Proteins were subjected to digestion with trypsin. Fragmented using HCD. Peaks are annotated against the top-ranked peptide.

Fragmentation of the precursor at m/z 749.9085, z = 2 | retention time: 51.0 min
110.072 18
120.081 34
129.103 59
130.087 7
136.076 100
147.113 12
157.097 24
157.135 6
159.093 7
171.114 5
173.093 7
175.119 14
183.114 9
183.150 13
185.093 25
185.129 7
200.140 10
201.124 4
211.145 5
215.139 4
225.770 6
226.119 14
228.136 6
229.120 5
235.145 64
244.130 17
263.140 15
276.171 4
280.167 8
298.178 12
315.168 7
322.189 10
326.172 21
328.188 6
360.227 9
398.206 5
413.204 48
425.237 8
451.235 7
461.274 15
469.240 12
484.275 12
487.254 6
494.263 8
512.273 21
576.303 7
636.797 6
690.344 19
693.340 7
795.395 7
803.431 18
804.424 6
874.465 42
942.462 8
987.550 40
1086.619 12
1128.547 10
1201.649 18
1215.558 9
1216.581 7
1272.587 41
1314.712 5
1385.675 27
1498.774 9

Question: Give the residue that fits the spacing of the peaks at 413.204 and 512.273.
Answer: The match is valine (V): gap 99.069, residue mass 99.068.

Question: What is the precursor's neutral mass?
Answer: 1497.802 Da, i.e. (m/z − 1.00728) × 2.

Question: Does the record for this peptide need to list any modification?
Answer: The answer is no.

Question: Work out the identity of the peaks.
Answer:
y1-H2O	129.103
y1-NH3	130.087
y1	147.113
a2	157.097
b2	185.093
b3-H2O	280.167
b3	298.178
int. TGGV	315.168
int. PLD	326.172
int. LDV	328.188
y4	360.227
b4	413.204
y5	461.274
a5	484.275
b5-H2O	494.263
b5	512.273
y6	576.303
y7	690.344
y8	803.431
y9	874.465
y10	987.550
y11	1086.619
y12	1201.649

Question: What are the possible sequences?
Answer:
#1 SPLDVIAINDTGGVK: almost certain

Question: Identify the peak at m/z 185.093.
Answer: At m/z 185.093 the ion is b2, which denotes the first 2 residues (SP), charge 1+.